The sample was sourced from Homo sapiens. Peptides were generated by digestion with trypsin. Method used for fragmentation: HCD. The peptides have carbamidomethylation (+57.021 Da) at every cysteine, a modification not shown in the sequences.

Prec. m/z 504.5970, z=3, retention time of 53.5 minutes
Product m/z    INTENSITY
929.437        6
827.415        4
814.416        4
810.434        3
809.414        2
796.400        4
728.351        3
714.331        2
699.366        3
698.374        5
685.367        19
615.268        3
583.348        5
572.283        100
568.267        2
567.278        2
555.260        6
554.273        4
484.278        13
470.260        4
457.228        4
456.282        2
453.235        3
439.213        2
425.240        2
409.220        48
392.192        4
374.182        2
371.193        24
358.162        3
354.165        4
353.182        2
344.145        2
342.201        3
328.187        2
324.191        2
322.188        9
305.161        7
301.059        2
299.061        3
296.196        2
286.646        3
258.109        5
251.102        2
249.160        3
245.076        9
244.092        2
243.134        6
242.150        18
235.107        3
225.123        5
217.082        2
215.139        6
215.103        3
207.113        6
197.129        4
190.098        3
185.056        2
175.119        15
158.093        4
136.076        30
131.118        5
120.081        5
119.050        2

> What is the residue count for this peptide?
12 residues long.

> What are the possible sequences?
{"LQELVDQ[Deamidated]LYSFR": 0.99}

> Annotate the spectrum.
175.119 -> y1, 322.188 -> y2, 409.220 -> y3, 572.283 -> y4, 286.646 -> y4++, 685.367 -> y5, 814.416 -> y6, 929.437 -> y7, 242.150 -> b2, 371.193 -> b3, 484.278 -> b4, 583.348 -> b5, 698.374 -> b6, 827.415 -> b7, 158.093 -> y1-NH3, 305.161 -> y2-NH3, 392.192 -> y3-NH3, 554.273 -> y4-H2O, 555.260 -> y4-NH3, 796.400 -> y6-H2O, 225.123 -> b2-NH3, 353.182 -> b3-H2O, 354.165 -> b3-NH3, 456.282 -> a4, 207.113 -> internal SF-CO, 215.103 -> internal VD, 215.139 -> internal EL-CO, 217.082 -> internal DQ[Deamidated]-CO, 235.107 -> internal SF, 243.134 -> internal EL, 245.076 -> internal DQ[Deamidated], 251.102 -> internal YS, 258.109 -> internal QE, 324.191 -> internal ELV-H2O, 328.187 -> internal LVD, 342.201 -> internal ELV, 344.145 -> internal VDQ[Deamidated], 358.162 -> internal DQ[Deamidated]L, 457.228 -> internal ELVD, 470.260 -> internal QELV, 120.081 -> imm(F), 136.076 -> imm(Y)

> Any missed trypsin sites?
No.